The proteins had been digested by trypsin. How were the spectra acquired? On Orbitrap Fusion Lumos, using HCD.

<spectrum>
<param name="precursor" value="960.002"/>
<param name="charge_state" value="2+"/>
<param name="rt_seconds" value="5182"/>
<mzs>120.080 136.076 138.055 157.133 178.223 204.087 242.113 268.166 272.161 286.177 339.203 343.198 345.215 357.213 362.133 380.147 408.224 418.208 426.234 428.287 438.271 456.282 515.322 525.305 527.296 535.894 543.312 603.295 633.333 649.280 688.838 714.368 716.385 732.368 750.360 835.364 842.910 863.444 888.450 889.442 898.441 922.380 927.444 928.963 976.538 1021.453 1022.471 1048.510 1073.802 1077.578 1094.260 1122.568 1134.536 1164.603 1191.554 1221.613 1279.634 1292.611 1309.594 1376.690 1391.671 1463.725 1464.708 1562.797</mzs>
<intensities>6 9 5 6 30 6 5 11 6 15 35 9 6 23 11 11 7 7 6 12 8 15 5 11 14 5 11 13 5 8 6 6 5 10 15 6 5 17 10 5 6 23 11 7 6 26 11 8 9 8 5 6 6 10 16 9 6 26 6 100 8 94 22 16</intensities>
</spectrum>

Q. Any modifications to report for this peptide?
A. No, none to report.

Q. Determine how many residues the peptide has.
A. Length: 18 residues.

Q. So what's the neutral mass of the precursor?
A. The neutral mass is 1917.989 Da, from (m/z − 1.00728) × 2.

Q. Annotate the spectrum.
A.
- 418.208: y3 +YVH
- 603.295: y5 +NA
- 750.360: y6 +F
- 863.444: y7 +L
- 976.538: y8 +L
- 1077.578: y9 +T
- 1164.603: y10 +S
- 1279.634: y11 +D
- 1376.690: y12 +P
- 688.838: y12++
- 1463.725: y13 +S
- 732.368: y13++
- 1562.797: y14 +V
- 286.177: b3 +ALT
- 357.213: b4 +A
- 456.282: b5 +V
- 543.312: b6 +S
- 268.166: b3-H2O
- 339.203: b4-H2O
- 438.271: b5-H2O
- 525.305: b6-H2O
- 157.133: a2
- 428.287: a5
- 515.322: a6
- 272.161: internal TAV
- 120.080: imm(F)
- 136.076: imm(Y)

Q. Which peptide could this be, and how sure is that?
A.
  ALTAVSPDSTLLFNAYVH | 99%

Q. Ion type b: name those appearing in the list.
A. b3, b4, b5 and b6.

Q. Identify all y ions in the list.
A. y3, y5, y6, y7, y8, y9, y10, y11, y12, y13 and y14.

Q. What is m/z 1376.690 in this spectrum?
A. For m/z 1376.690, the assignment is y12: the last 12 residues (PDSTLLFNAYVH), charge 1+.